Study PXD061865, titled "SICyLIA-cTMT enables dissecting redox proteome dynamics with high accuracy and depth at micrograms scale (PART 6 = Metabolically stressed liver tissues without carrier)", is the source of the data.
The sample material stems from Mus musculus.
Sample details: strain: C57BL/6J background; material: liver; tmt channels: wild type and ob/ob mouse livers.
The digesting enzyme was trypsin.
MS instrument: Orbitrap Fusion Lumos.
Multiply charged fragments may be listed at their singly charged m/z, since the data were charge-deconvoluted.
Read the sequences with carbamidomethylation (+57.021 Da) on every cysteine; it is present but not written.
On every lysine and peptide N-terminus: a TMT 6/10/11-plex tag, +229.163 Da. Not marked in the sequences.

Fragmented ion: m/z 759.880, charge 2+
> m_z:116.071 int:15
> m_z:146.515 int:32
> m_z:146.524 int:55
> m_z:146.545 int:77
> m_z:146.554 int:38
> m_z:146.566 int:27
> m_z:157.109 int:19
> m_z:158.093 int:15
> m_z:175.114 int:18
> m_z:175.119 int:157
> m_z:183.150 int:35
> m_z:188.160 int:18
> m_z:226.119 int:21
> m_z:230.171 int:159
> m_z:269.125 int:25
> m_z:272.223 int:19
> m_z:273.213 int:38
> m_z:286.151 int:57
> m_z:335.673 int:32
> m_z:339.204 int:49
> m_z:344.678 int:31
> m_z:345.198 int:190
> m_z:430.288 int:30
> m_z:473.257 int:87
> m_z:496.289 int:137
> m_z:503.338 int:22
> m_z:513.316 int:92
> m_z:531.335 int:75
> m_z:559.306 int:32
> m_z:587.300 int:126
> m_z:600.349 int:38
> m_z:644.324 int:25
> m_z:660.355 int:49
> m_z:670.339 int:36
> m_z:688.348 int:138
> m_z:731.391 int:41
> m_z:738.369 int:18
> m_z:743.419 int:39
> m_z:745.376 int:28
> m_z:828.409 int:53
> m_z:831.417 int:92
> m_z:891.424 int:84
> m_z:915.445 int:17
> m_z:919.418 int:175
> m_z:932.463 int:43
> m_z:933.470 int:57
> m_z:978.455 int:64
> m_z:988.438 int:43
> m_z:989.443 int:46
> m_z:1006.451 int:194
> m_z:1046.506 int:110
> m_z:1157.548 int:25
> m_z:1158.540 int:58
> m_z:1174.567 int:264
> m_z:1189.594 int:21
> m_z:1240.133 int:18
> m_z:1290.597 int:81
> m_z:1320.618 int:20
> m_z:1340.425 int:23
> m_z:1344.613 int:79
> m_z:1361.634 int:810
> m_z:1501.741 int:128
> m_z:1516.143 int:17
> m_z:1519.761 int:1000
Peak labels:
y(1) +R 175.12
y(4) +PLQ 513.32
y(5) +S 600.35
y(7) +AC 831.42
y(8) +T 932.46
y(9) +N 1046.51
y(10) +Q 1174.57
b(1) +D 345.20
b(2) +Q 473.26
b(3) +N 587.30
b(4) +T 688.35
b(6) +AC 919.42
b(7) +S 1006.45
y(1)-H2O 157.11
y(1)-NH3 158.09
y(2)-NH3 286.15
y(4)-NH3 496.29
y(8)-NH3 915.45
y(10)-NH3 1157.55
b(4)-H2O 670.34
b(7)-H2O 988.44
a(3) 559.31
a(4) 660.36
a(6) 891.42
a(7) 978.46
internal PLQ 339.20
whole tag 230.17
b(7)-H2O iso1 989.44
First choice: DQNTACSPLQR - confident
Mods: only the fixed ones | Chemical formula: C58[13C]4H104N19[15N]O22S | Calculated mass: 1517.7459 Da | Intensity explained: 45% | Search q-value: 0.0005 | Protein match: Dihydropyrimidine dehydrogenase [NADP(+)] (Dpyd, Q8CHR6) | Taxon: Mus musculus | Order not fixed by the main ion series: A5-C6, P8-Q10